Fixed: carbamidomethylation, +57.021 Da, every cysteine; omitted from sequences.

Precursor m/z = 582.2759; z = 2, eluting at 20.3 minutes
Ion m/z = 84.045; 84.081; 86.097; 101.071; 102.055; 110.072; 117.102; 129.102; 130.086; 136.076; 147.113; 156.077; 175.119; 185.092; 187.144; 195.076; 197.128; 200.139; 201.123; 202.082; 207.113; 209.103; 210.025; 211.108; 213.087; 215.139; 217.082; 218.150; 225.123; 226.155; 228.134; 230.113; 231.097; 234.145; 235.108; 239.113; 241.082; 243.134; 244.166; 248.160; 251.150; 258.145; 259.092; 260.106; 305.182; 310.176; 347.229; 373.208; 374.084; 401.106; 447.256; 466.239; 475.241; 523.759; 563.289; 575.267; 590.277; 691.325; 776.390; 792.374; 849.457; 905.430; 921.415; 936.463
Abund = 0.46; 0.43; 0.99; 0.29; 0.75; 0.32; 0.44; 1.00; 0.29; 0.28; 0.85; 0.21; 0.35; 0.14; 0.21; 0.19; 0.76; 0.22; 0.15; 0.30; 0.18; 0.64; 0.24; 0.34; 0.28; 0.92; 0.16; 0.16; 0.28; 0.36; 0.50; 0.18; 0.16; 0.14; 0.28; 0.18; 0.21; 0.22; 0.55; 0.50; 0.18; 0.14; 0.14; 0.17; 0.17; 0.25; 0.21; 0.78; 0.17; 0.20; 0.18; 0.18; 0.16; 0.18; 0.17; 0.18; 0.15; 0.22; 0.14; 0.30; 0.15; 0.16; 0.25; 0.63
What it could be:
  EIETDETAQK, probability 99%
Modifications: none
Formula: C47H78N12O22
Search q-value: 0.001
Species: Porites lobata
Measured neutral mass: 1162.537 Da
Order not shown by the fragments: E1-I2, D5-E6, T7-Q9
Peaks accounted for: 147.113 -> y1 | 447.256 -> y4 | 691.325 -> y6 | 792.374 -> y7 | 921.415 -> y8 | 243.134 -> b2 | 129.102 -> y1-H2O | 130.086 -> y1-NH3 | 258.145 -> y2-NH3 | 225.123 -> b2-H2O | 102.055 -> a1 | 215.139 -> a2 | 84.045 -> E-H2O immonium | 84.081 -> K-NH3 immonium | 86.097 -> L/I immonium | 101.071 -> Q immonium

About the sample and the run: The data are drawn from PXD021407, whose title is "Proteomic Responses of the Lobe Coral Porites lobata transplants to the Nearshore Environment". The sample material stems from Porites lobata. Conditions of this sample: material: coral fragment; extract: host S9 post-mitochondrial protein fraction, tryptic digest. Proteolysis was carried out with trypsin. MS/MS on Q Exactive, fragmentation by HCD.